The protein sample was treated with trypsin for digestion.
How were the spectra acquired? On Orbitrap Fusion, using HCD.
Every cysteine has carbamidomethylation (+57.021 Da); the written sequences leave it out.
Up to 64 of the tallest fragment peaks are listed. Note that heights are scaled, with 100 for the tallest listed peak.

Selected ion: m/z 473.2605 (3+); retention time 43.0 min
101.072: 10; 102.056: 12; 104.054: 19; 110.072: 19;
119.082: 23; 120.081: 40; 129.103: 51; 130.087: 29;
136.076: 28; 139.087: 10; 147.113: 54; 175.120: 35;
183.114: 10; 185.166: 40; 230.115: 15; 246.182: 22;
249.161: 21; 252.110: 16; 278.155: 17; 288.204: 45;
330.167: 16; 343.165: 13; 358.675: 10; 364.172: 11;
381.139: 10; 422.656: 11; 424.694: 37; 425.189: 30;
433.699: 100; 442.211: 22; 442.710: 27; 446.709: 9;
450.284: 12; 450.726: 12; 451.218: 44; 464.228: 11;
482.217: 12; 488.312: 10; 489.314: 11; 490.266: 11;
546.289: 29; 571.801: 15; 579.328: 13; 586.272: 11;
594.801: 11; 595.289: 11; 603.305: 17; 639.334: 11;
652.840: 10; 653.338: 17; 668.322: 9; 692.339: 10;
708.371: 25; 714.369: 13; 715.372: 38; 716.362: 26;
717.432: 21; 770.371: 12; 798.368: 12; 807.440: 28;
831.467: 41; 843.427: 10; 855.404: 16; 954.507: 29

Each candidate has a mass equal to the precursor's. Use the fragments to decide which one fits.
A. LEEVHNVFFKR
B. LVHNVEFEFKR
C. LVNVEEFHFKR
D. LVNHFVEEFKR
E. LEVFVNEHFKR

Option D: LVNHFVEEFKR.

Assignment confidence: 99%
Annotation: 102.06 = Imm-E | 110.07 = Imm-H | 120.08 = Imm-F | 175.12 = y1 | 185.17 = a2 | 450.28 = y3 | 546.29 = y8++ | 579.33 = y4 | 594.80 = y9-NH3++ | 603.31 = y9++ | 652.84 = y10++ | 708.37 = y5 | 807.44 = y6 | 954.51 = y7